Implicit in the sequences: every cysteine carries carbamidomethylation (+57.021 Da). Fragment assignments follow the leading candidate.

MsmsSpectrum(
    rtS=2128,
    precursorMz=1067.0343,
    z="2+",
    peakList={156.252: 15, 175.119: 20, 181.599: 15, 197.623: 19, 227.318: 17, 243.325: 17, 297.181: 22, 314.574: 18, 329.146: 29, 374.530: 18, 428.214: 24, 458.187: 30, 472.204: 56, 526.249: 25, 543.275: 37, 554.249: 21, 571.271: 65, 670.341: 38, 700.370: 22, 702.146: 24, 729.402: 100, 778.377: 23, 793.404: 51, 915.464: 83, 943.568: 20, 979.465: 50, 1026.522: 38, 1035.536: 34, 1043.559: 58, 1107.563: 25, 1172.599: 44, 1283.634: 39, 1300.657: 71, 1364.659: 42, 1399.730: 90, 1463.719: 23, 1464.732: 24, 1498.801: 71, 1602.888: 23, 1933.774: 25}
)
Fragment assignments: 175.119 y1 +R | 793.404 y6 | 979.465 y8 +GE | 1107.563 y9 +K | 1364.659 y11 +QE | 1463.719 y12 +V | 472.204 b4 | 571.271 b5 +V | 670.341 b6 +V | 1026.522 b9 +VQE | 729.402 y6-CH4SO | 915.464 y8-CH4SO | 1043.559 y9-CH4SO | 1172.599 y10-CH4SO | 1300.657 y11-CH4SO | 1399.730 y12-CH4SO | 1498.801 y13-CH4SO | 554.249 b5-NH3 | 543.275 a5 | 329.146 int(DNV) | 428.214 int(DNVV) | 458.187 int(EDNV) | 1464.732 y12 isotope
Proposed sequence: LEDNVVVQEKGEPFNLM[Oxidation]R
Estimated confidence: high, 90%
Modifications: oxidation on M17; Chemical formula: C92H149N25O31S; Theoretical neutral mass: 2132.0572 Da; Explained intensity: 74%; Backbone bonds with an ion: 8 of 17; Residues the ladder does not order: L1-N4, Q8-E9, G11-E12, P13-M17

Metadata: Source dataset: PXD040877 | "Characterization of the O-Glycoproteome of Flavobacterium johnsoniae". Sample: Flavobacterium johnsoniae UW101. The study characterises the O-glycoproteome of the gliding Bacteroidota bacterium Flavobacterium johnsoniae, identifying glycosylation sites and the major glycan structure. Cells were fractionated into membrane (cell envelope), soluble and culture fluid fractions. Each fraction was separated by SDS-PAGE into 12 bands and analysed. Sample conditions: strain: UW101; extract: SDS-PAGE gel bands, trypsin digest. Enzymatic digestion was performed using trypsin. The peptides were measured on Orbitrap Fusion Lumos.